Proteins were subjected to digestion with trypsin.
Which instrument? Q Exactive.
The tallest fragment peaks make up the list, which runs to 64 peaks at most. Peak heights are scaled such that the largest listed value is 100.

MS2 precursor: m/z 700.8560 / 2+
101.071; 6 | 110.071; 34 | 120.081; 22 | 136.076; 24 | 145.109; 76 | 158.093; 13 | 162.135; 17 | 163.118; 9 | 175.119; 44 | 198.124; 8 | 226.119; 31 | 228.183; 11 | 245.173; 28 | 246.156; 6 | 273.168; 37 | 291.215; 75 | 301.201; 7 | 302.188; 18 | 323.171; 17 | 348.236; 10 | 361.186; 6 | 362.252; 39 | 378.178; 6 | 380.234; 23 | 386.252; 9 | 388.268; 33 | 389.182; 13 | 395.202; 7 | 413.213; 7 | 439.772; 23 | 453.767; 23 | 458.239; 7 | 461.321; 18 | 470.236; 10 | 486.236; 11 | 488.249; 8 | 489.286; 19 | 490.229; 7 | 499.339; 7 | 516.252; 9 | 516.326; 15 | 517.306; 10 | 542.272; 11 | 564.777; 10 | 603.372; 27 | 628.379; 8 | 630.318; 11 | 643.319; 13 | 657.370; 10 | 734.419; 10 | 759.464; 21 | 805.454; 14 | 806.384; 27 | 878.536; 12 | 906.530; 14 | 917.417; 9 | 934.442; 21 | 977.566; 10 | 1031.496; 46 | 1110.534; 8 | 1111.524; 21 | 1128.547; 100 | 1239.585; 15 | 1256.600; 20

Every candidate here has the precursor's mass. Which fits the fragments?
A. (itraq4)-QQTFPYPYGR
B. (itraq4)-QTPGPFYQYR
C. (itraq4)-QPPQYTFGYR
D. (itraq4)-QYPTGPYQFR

Candidate C.

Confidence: 99%
What each peak is:
- 175.119: y1
- 395.202: y3
- 542.272: y4
- 643.319: y5
- 806.384: y6
- 934.442: y7
- 1031.496: y8
- 516.252: y8^2+
- 1128.547: y9
- 564.777: y9^2+
- 273.168: b1
- 158.093: y1-NH3
- 378.178: y3-NH3
- 917.417: y7-NH3
- 1110.534: y9-H2O
- 1111.524: y9-NH3
- 245.173: a1
- 323.171: internal PPQ
- 389.182: internal PQY
- 486.236: internal PPQY
- 490.229: internal PQYT
- 101.071: imm. Q
- 120.081: imm. F
- 136.076: imm. Y
- 145.109: whole tag